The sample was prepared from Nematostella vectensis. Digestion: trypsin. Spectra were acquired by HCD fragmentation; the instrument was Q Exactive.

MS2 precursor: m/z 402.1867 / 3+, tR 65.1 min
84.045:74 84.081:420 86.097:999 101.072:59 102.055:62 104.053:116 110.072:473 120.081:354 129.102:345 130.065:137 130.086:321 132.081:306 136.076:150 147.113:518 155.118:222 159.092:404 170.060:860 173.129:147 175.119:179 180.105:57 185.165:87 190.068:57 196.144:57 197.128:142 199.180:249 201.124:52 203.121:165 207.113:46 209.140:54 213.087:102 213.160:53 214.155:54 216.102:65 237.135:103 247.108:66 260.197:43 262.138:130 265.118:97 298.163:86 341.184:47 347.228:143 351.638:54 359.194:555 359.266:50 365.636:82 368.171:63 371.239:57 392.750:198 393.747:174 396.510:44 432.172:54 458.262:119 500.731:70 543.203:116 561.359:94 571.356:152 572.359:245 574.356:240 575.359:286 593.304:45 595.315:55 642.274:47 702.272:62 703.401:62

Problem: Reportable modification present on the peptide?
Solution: No, none.

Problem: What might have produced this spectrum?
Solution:
#1 WEYMHVPDK [0.99]

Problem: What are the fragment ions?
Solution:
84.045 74 imm(E-H2O)
84.081 420 imm(K-NH3)
86.097 999 n/a
101.072 59 n/a
102.055 62 imm(E)
104.053 116 imm(M)
110.072 473 imm(H)
120.081 354 n/a
129.102 345 y1-H2O
130.065 137 n/a
130.086 321 y1-NH3
132.081 306 n/a
136.076 150 imm(Y)
147.113 518 y1
155.118 222 n/a
159.092 404 imm(W)
170.060 860 n/a
173.129 147 n/a
175.119 179 n/a
180.105 57 n/a
185.165 87 n/a
190.068 57 n/a
196.144 57 n/a
197.128 142 n/a
199.180 249 n/a
201.124 52 n/a
203.121 165 n/a
207.113 46 n/a
209.140 54 n/a
213.087 102 n/a
213.160 53 n/a
214.155 54 n/a
216.102 65 n/a
237.135 103 n/a
247.108 66 n/a
260.197 43 n/a
262.138 130 y2
265.118 97 n/a
298.163 86 y5++
341.184 47 y3-H2O
347.228 143 n/a
351.638 54 n/a
359.194 555 y3
359.266 50 n/a
365.636 82 n/a
368.171 63 n/a
371.239 57 n/a
392.750 198 n/a
393.747 174 n/a
396.510 44 precursor-NH3+++
432.172 54 int. YMH
458.262 119 y4
500.731 70 y8-H2O++
543.203 116 n/a
561.359 94 n/a
571.356 152 n/a
572.359 245 n/a
574.356 240 n/a
575.359 286 n/a
593.304 45 n/a
595.315 55 y5
642.274 47 n/a
702.272 62 n/a
703.401 62 n/a

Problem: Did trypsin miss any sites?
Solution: Missed sites: 0.

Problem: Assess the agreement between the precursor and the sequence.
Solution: By calculation the m/z is 402.1867, which means an error of 0.0 ppm.